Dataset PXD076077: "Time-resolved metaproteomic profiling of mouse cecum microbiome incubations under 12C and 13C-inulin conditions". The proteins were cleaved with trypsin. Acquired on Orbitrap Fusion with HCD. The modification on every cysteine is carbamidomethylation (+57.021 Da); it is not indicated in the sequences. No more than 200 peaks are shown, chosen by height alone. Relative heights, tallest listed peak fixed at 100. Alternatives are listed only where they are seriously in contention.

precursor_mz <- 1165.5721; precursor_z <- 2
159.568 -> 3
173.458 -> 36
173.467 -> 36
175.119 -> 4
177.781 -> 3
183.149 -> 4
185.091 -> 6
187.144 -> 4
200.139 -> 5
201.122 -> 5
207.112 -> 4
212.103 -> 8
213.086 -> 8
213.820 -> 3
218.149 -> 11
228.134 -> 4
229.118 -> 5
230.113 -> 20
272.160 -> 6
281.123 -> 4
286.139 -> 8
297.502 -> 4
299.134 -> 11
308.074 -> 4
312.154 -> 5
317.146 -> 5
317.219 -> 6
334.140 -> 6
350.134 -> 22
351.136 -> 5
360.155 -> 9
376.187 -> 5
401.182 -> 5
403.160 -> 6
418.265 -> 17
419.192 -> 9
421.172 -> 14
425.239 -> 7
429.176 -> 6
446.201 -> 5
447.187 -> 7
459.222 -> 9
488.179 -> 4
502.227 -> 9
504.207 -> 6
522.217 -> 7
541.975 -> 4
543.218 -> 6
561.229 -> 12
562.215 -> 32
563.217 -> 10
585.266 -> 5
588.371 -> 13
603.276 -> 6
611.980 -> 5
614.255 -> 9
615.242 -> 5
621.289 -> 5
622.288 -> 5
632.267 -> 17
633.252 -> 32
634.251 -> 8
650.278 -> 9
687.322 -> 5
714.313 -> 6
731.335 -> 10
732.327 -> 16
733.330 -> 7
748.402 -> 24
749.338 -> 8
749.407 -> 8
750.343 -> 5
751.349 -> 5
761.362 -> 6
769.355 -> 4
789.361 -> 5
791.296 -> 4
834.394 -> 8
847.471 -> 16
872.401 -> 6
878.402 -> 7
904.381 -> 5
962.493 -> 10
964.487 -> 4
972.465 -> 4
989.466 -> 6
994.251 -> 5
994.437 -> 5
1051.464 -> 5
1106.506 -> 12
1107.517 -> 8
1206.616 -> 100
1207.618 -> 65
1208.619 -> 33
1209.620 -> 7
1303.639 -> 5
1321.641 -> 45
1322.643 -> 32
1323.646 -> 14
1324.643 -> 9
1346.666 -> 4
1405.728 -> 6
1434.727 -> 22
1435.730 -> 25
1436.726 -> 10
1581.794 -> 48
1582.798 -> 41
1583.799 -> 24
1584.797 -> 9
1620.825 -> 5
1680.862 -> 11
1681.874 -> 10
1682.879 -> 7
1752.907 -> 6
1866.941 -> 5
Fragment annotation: 218.149 = y_2+ | 317.219 = y_3+ | 418.265 = y_4+ | 588.371 = y_6+ | 748.402 = y_7+ | 847.471 = y_8+ | 962.493 = y_9+ | 1206.616 = y_11+ | 1321.641 = y_12+ | 1434.727 = y_13+ | 1581.794 = y_14+ | 1680.862 = y_15+ | 1866.941 = y_17+ | 230.113 = b_2+ | 317.146 = b_3+ | 650.278 = b_6+ | 749.338 = b_7+ | 200.139 = y_2-H2O+ | 201.122 = y_2-NH3+ | 1303.639 = y_12-H2O+ | 212.103 = b_2-H2O+ | 213.086 = b_2-NH3+ | 299.134 = b_3-H2O+ | 446.201 = b_4-H2O+ | 447.187 = b_4-NH3+ | 561.229 = b_5-H2O+ | 562.215 = b_5-NH3+ | 632.267 = b_6-H2O+ | 633.252 = b_6-NH3+ | 731.335 = b_7-H2O+ | 878.402 = b_8-H2O+ | 1106.506 = b_10-H2O+ | 229.118 = LD internal | 272.160 = GLT internal | 286.139 = DAV internal | 334.140 = FDA internal | 350.134 = SFD internal | 360.155 = DPF internal | 376.187 = FLD internal | 421.172 = SFDA internal | 459.222 = PFDV internal | 351.136 = SFD internal isotope | 563.217 = b_5-NH3+ isotope | 634.251 = b_6-NH3+ isotope | 749.407 = y_7+ isotope | 750.343 = b_7+ isotope | 751.349 = b_7+ 2nd isotope | 1107.517 = b_10-H2O+ isotope | 1207.618 = y_11+ isotope | 1208.619 = y_11+ 2nd isotope | 1209.620 = y_11+ 3rd isotope | 1322.643 = y_12+ isotope | 1323.646 = y_12+ 2nd isotope | 1324.643 = y_12+ 3rd isotope | 1435.730 = y_13+ isotope | 1436.726 = y_13+ 2nd isotope | 1582.798 = y_14+ isotope | 1583.799 = y_14+ 2nd isotope | 1584.797 = y_14+ 3rd isotope | 1681.874 = y_15+ isotope | 1682.879 = y_15+ 2nd isotope
Peptide matches:
1. QTSFDAVFLDPFDVCGLTVAK (99%)
Modifications: only the fixed ones
Calculated mass: 2329.1300 Da
Intensity explained: 73%
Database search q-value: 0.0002
Neutral mass: 2329.130 Da
Order not fixed by the main ion series: Q1-T2, D5-A6, P11-F12, G16-L17, A20-K21